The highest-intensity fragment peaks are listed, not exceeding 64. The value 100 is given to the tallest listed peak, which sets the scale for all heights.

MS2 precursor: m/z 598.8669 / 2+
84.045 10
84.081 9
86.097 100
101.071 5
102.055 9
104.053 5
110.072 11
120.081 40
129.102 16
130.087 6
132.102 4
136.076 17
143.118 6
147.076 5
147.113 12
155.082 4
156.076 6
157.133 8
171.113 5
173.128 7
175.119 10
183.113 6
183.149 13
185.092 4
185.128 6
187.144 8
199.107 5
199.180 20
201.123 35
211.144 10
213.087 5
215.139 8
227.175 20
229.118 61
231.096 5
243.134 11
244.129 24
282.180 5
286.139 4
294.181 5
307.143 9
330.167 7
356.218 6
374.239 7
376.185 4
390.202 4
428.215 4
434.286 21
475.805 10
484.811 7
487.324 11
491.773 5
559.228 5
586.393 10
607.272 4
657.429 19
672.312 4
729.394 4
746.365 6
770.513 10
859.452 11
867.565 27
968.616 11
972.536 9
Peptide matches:
1. VETPLAVLNLK (confidence 0.99)
Modified residues: none
Molecular formula: C55H97N13O16
Precursor mass error: +1.4 ppm
Intensity explained: 61%
Taxon: Giardia intestinalis
Residues whose order the peaks leave open: V1-E2, N9-L10
Annotated peaks:
| m/z | ion |
|---|---|
| 147.113 | y1 |
| 374.239 | y3 |
| 487.324 | y4 |
| 586.393 | y5 |
| 657.429 | y6 |
| 770.513 | y7 |
| 867.565 | y8 |
| 434.286 | y8 2+ |
| 968.616 | y9 |
| 484.811 | y9 2+ |
| 229.118 | b2 |
| 330.167 | b3 |
| 129.102 | y1-H2O |
| 130.087 | y1-NH3 |
| 475.805 | y9-H2O 2+ |
| 201.123 | a2 |
| 143.118 | int(AV-CO) |
| 157.133 | int(LA-CO) |
| 171.113 | int(AV) |
| 183.149 | int(PL-CO) |
| 185.128 | int(LA) |
| 199.107 | int(TP) |
| 211.144 | int(PL) |
| 213.087 | int(ET-H2O) |
| 231.096 | int(ET) |
| 282.180 | int(PLA) |
| 84.045 | immonium E-H2O |
| 84.081 | immonium K-NH3 |
| 86.097 | immonium L/I |
| 102.055 | immonium E |

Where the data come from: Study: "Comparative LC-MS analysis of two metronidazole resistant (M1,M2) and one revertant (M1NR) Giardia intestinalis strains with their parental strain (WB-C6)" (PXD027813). Sampled organism(s): Giardia lamblia ATCC 50803. Proteomic comparison of two UV-mutagenesis-derived, in vitro selected metronidazole-resistant Giardia intestinalis lines (M1, M2) and a spontaneous sensitive revertant (M1NR) with their parental line WB-C6, to find changes underlying metronidazole resistance. Four replicates per line were grown without metronidazole; M1 was also grown with 20 µM metronidazole. Cleavage enzyme: trypsin. Fragmentation: HCD; instrument: Q Exactive Plus.